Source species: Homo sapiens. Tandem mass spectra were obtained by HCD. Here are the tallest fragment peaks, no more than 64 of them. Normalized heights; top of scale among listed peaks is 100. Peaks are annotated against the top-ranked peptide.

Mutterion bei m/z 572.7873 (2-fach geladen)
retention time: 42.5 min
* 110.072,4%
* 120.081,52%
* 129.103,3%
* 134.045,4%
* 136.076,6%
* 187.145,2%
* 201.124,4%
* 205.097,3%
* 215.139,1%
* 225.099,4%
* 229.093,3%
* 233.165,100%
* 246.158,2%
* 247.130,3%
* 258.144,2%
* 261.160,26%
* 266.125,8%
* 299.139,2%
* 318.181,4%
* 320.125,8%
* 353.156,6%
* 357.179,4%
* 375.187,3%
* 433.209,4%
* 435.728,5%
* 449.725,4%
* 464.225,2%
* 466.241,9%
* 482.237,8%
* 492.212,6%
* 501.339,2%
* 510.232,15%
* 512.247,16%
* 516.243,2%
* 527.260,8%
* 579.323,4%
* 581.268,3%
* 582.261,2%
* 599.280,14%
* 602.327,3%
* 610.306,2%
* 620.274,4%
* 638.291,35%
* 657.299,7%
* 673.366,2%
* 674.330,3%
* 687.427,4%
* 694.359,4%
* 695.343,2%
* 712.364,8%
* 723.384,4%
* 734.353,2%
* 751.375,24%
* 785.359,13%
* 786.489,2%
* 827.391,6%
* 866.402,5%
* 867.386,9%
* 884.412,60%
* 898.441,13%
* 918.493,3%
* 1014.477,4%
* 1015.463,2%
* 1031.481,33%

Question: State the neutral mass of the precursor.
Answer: 1143.560 Da, which is the difference m/z − 1.00728 multiplied by 2.

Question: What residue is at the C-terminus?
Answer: That is aspartate (D).

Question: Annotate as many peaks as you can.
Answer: 233.165 -> a2, 884.412 -> y8, 120.081 -> imm(F), 1031.481 -> y9, 261.160 -> b2, 512.247 -> y4, 599.280 -> y5, 898.441 -> b8, 867.386 -> y8-17, 466.241 -> LSHQ internal, 320.125 -> FGD internal, 266.125 -> HQ internal, 712.364 -> y6, 827.391 -> y7, 353.156 -> SHQ internal, 866.402 -> y8-18, 110.072 -> imm(H), 225.099 -> SH internal, 433.209 -> b4, 134.045 -> y1, 449.725 -> b8^2+, 357.179 -> y3-18, 201.124 -> LS internal, 694.359 -> y6-18, 318.181 -> b3, 581.268 -> y5-18, 375.187 -> y3, 205.097 -> FG internal, 247.130 -> y2, 695.343 -> y6-17, 516.243 -> y9^2+

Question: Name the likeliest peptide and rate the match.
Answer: IFGDLSHQLD
Assignment confidence: 99%
Other contenders: none

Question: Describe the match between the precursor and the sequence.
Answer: Theoretical m/z = 572.7853, thus error = +3.5 ppm.

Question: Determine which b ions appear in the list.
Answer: b2, b3, b4 and b8.

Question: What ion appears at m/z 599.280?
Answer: m/z 599.280, ion y5, the last 5 residues (SHQLD), charge 1+.

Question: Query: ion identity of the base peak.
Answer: m/z 233.165 = a2; the first 2 residues (IF), charge 1+, minus CO.